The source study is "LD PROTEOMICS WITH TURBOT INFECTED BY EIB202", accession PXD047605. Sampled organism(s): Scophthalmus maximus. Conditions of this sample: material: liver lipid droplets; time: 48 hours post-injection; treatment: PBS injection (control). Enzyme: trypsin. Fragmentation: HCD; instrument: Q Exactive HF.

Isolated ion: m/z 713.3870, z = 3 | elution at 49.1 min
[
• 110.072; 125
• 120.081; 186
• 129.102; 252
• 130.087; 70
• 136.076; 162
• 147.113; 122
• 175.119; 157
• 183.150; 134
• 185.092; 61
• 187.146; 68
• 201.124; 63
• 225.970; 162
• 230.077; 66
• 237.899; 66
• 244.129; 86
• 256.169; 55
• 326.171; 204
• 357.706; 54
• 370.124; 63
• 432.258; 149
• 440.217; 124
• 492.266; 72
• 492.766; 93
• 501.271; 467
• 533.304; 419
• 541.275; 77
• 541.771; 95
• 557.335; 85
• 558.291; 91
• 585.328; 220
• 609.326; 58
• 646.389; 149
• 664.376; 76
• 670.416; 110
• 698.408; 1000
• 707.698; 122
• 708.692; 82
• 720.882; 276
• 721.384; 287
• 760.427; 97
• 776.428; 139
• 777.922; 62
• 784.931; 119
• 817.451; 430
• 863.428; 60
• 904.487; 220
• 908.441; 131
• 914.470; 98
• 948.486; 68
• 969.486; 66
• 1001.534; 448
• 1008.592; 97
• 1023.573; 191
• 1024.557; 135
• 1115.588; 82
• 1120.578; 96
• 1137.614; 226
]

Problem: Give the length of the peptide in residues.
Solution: Its length is 20 residues.

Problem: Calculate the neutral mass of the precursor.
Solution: 2137.139 Da, i.e. (m/z − 1.00728) × 3.

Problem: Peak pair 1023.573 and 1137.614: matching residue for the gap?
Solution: Spacing 114.041 -> asparagine (N), residue mass 114.043.

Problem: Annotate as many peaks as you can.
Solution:
y1 +R: 175.119
y4 +GTV: 432.258
y5 +T: 533.304
y6 +I: 646.389
y7 +N: 760.427
y8 +G: 817.451
y9 +S: 904.487
y10 +P: 1001.534
y10^2+: 501.271
y11 +N: 1115.588
y11^2+: 558.291
y14^2+ +PLD: 720.882
b2 +KD: 244.129
b5 +EVL: 585.328
b6 +L: 698.408
b9 +PLD: 1023.573
b10 +N: 1137.614
y10-18^2+: 492.266
y10-17^2+: 492.766
b10-17: 1120.578
b11-17^2+: 609.326
a6: 670.416
int. PS: 185.092
int. TV: 201.124
int. DN: 230.077
int. PLD: 326.171
int. PLDN: 440.217
y14^2+ isotope: 721.384

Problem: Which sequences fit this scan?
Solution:
* KDEVLLPLDNPSGNITGTVR 0.99

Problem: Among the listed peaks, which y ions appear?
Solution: y1, y4, y5, y6, y7, y8, y9, y10, y11 and y14.

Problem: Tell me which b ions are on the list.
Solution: b2, b5, b6, b9 and b10.

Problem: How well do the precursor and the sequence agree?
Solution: Since the calculated m/z is 713.3866, the error works out to +0.6 ppm.

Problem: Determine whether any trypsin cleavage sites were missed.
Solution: It contains 1, located after K1.